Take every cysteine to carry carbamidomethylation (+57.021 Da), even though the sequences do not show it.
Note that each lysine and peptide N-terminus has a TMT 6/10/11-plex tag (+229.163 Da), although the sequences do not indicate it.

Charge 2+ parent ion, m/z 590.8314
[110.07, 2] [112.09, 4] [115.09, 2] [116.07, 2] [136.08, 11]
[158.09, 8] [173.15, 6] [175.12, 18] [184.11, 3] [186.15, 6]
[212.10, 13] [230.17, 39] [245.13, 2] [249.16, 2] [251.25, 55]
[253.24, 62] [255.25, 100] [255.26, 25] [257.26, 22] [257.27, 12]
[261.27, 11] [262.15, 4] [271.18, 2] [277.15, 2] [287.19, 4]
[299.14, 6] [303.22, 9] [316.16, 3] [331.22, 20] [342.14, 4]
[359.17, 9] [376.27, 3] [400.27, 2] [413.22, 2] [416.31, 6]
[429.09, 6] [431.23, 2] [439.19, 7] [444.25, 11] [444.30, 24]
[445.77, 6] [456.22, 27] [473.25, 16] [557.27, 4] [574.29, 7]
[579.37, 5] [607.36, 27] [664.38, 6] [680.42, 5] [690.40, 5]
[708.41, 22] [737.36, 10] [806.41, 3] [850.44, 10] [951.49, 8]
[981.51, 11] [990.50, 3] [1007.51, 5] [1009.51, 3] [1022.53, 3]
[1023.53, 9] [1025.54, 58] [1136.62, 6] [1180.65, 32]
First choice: TLYTPNSR - 99%
Mods: only the fixed ones | Precursor error: +2.7 ppm | Intensity explained: 40% | Bonds covered: 6 of 7 | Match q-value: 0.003 | Protein match: Complement C3-like (A0A3Q2EAS2) | Location: 139-146 | Organism: Cyprinodon variegatus | Observed mass: 1179.648 Da | Residues whose order the peaks leave open: P5-N6
Ion assignments: y(1)+ (175.12) | y(2)+ (262.15) | y(4)+ (473.25) | y(5)+ (574.29) | y(6)+ (737.36) | y(7)+ (850.44) | b(1)+ (331.22) | b(2)+ (444.30) | b(3)+ (607.36) | b(4)+ (708.41) | y(1)-NH3+ (158.09) | y(2)-NH3+ (245.13) | y(3)-NH3+ (359.17) | y(4)-NH3+ (456.22) | y(5)-NH3+ (557.27) | b(4)-H2O+ (690.40) | a(1)+ (303.22) | a(2)+ (416.31) | a(3)+ (579.37) | a(4)+ (680.42) | precursor+ (1180.65) | int. PNS (299.14) | Imm-R-NH3 (112.09) | Imm-Y (136.08) | tag ion (230.17)

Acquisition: The material is from Cyprinodon variegatus. Experimental condition: run type: fraction series; material: liver; sex: male; TMT mix: 5 ethinyl estradiol 100 ng/L pools and 5 solvent control (DMSO) pools; time: 7 days exposure. Proteins were proteolysed with trypsin. Recorded on LTQ Orbitrap Elite.